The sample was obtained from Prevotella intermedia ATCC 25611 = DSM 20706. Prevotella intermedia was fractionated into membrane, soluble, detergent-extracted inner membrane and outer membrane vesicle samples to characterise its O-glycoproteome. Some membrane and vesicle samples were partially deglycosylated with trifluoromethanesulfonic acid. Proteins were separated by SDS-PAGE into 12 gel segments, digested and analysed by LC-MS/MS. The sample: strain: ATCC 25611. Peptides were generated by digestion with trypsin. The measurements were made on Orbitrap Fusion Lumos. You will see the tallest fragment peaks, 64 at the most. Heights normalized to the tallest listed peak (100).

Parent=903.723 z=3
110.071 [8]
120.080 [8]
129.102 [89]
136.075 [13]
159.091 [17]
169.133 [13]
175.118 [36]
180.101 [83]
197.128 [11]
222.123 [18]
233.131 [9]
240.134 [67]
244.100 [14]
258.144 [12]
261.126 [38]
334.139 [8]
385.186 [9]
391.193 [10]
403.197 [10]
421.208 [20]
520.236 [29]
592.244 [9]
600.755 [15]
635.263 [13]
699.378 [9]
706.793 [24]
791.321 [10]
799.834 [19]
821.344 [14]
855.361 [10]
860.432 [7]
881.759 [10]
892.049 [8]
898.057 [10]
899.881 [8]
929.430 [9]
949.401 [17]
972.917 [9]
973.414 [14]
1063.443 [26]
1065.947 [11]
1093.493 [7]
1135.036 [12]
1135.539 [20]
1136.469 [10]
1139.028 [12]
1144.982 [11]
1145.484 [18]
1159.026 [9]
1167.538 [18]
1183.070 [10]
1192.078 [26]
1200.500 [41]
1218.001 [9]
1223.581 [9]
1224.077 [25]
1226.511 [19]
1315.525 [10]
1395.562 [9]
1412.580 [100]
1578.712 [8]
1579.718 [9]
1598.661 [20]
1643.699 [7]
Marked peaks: 110.071 imm(H), 120.080 imm(F), 136.075 imm(Y), 159.091 imm(W), 175.118 y1, 240.134 b2-H2O, 258.144 b2, 334.139 internal ADF, 391.193 y3, 403.197 b3-H2O, 421.208 b3, 520.236 y4, 592.244 y9-NH3 2+, 600.755 y9 2+, 635.263 y5, 706.793 y11 2+, 791.321 y12-NH3 2+, 799.834 y12 2+, 821.344 y6, 898.057 p-NH3 3+, 949.401 y7, 972.917 y15 2+, 973.414 y15 2+ isotope, 1063.443 y8, 1065.947 y17 2+, 1093.493 b10-H2O, 1136.469 y19-NH3 2+, 1144.982 y19 2+, 1145.484 y19 2+ isotope, 1200.500 y9, 1218.001 y20-NH3 2+, 1226.511 y20 2+, 1315.525 y10, 1395.562 y11-NH3, 1412.580 y11, 1598.661 y12
Rank 1: EKYGTADFAQWPDHNQWDESER (99%)
Modifications: none; Chemical formula: C119H161N33O41; Order taken from the database: E1-K2, G4-T5, A6-D7, F8-Q10, S20-E21